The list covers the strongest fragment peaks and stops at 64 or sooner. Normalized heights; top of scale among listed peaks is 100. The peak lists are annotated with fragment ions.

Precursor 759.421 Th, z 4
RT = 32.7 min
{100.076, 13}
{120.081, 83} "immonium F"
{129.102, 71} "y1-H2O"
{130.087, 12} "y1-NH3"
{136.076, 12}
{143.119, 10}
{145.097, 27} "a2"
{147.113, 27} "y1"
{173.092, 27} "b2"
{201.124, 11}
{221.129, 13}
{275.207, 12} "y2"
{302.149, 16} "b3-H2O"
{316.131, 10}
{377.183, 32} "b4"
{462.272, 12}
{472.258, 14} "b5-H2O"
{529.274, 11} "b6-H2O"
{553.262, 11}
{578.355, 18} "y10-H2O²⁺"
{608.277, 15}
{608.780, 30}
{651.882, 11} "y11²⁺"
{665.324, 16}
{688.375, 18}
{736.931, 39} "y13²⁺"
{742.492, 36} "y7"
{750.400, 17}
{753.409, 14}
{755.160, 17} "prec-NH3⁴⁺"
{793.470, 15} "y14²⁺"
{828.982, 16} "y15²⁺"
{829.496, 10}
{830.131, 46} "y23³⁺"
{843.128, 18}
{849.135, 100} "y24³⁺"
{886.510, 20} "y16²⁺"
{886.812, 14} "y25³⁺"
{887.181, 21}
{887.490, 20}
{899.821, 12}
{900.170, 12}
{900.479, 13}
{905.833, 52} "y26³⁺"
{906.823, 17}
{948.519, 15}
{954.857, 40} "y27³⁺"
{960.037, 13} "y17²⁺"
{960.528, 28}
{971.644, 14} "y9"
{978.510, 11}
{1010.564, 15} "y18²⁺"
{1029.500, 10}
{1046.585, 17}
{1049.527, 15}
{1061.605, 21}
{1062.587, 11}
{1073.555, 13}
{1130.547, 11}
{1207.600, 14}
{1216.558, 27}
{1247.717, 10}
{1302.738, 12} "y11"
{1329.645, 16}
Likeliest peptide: ATFGIGPGDKATFDALGIEW[Oxidation]TKPVGTIKK
Assignment confidence: tentative
Precursor neutral mass: 3033.655 Da

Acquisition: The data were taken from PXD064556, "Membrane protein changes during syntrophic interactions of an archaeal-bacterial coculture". Species listed for the study: Nitratidesulfovibrio vulgaris str. Hildenborough and Methanococcus maripaludis S2. The study examines how membrane proteins change when the methanogenic archaeon Methanococcus maripaludis grows in syntrophic coculture with the bacterium Desulfovibrio vulgaris. Monocultures of each partner and cocultures were grown anaerobically in CCMA medium to stationary phase, in 5 biological replicates each, and analysed by label-free proteomics. Cleavage enzyme: trypsin. For these measurements the instrument was Orbitrap Exploris 480 and fragmentation was done by HCD.